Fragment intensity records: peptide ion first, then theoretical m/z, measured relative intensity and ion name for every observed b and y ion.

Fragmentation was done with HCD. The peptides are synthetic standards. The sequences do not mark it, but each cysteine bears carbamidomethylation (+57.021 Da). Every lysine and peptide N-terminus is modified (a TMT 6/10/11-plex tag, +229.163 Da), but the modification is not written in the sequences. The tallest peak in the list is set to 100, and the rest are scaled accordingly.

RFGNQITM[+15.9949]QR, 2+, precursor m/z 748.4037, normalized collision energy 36
[175.12 100] [y1]
[303.18 33] [y2]
[386.27 50] [b1]
[523.80 33] [b7++]
[945.55 17] [b6]

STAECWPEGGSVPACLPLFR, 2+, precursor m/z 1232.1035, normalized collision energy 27
[175.12 26] [y1]
[317.20 15] [b1]
[322.19 6] [y2]
[418.25 15] [b2]
[489.29 21] [b3]
[532.32 50] [y4]
[618.33 47] [b4]
[645.41 12] [y5]
[750.39 6] [y14++]
[778.36 56] [b5]
[805.44 12] [y6]
[964.44 100] [b6]
[973.53 94] [y8]
[1072.60 9] [y9]
[1159.63 6] [y10]
[1190.53 29] [b8]
[1216.65 9] [y11]
[1273.67 32] [y12]
[1304.58 6] [b10]
[1391.61 12] [b11]
[1490.68 32] [b12]
[1499.77 56] [y14]
[1685.85 12] [y15]
[1931.88 6] [b16]

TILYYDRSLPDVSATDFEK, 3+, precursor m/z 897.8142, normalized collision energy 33
[331.22 57] [b1]
[376.28 67] [y1]
[444.30 48] [b2]
[505.32 25] [y2]
[557.39 53] [b3]
[577.82 18] [b7++]
[621.34 10] [b8++]
[652.39 76] [y3]
[669.34 3] [y10++]
[677.88 10] [b9++]
[720.45 45] [b4]
[726.41 4] [b10++]
[767.41 25] [y4]
[783.92 100] [b11++]
[833.46 8] [b12++]
[847.45 34] [y13++]
[868.46 28] [y5]
[876.97 10] [b13++]
[883.51 21] [b5]
[904.97 2] [y14++]
[912.49 7] [b14++]
[939.50 17] [y6]
[963.01 3] [b15++]
[986.50 6] [y15++]
[998.54 37] [b6]
[1020.53 36] [b16++]
[1026.53 29] [y7]
[1068.03 8] [y16++]
[1094.06 4] [b17++]
[1124.57 16] [y17++]
[1125.60 51] [y8]
[1154.64 4] [b7]
[1158.58 5] [b18++]
[1181.11 8] [y18++]
[1240.63 7] [y9]
[1241.67 5] [b8]
[1337.68 43] [y10]
[1354.76 6] [b9]
[1450.76 4] [y11]
[1537.79 8] [y12]
[1566.84 15] [b11]
[1665.90 2] [b12]

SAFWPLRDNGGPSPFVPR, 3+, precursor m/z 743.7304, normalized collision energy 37
[175.12 37] [y1]
[272.17 37] [y2]
[317.20 17] [b1]
[371.24 7] [y3]
[388.24 22] [b2]
[518.31 3] [y4]
[535.31 57] [b3]
[544.32 8] [b7++]
[601.83 13] [b8++]
[615.36 18] [y5]
[658.85 3] [b9++]
[702.39 13] [y6]
[715.87 23] [b11++]
[721.39 100] [b4]
[754.90 14] [y14++]
[764.40 5] [b12++]
[807.91 44] [b13++]
[847.94 10] [y15++]
[856.47 14] [y8]
[913.49 20] [y9]
[921.48 10] [y16++]
[929.98 35] [b15++]
[956.99 9] [y17++]
[979.51 9] [b16++]
[1027.53 27] [y10]
[1028.04 12] [b17++]
[1142.56 20] [y11]